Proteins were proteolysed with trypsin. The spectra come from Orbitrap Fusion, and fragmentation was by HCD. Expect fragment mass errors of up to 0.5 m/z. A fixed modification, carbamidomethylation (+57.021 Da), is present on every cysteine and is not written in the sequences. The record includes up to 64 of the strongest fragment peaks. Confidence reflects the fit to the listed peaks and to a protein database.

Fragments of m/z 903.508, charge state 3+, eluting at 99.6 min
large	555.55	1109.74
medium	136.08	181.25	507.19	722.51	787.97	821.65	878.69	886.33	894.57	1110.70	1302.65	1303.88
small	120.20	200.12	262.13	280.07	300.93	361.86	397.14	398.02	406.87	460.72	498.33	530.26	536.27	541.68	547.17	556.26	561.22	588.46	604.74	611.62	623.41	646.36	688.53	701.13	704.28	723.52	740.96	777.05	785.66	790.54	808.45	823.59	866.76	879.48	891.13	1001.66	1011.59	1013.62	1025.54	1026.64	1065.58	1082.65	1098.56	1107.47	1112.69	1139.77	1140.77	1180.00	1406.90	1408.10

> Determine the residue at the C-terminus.
Arginine, symbol R.

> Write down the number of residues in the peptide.
Its length is 26 residues.

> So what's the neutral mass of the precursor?
2707.502 Da, obtained as 3 × (m/z − 1.00728).

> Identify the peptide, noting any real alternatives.
RLNPAAVVGFGGYPTVPPMLAAQLLR (confidence 99%)

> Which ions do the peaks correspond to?
555.55 y(10)++
1109.74 y(10)
136.08 Imm-Y
1110.70 y(10) iso1
1302.65 b(13)
722.51 b(7)
507.19 y(9)++
878.69 b(9)
821.65 b(8)
704.28 y(13)++
120.20 Imm-F
1139.77 b(12)
1065.58 b(11)-NH3
623.41 b(6)
300.93 y(5)++
361.86 b(7)++
1140.77 b(12) iso1
1406.90 y(13)
723.52 b(7) iso1
1025.54 b(10)
1082.65 b(11)
785.66 y(14)++

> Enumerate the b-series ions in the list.
b6, b7, b8, b9, b10, b11, b12 and b13.

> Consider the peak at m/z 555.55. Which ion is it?
The signal at m/z 555.55 is annotated y(10)++: the last 10 residues (PPMLAAQLLR), charge 2+.

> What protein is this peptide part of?
UDP-N-acetylglucosamine--N-acetylmuramyl-(pentapeptide) pyrophosphoryl-undecaprenol N-acetylglucosamine transferase (murG, A9VWV3), residues 92 to 117.

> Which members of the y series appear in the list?
y5, y9, y10, y13 and y14.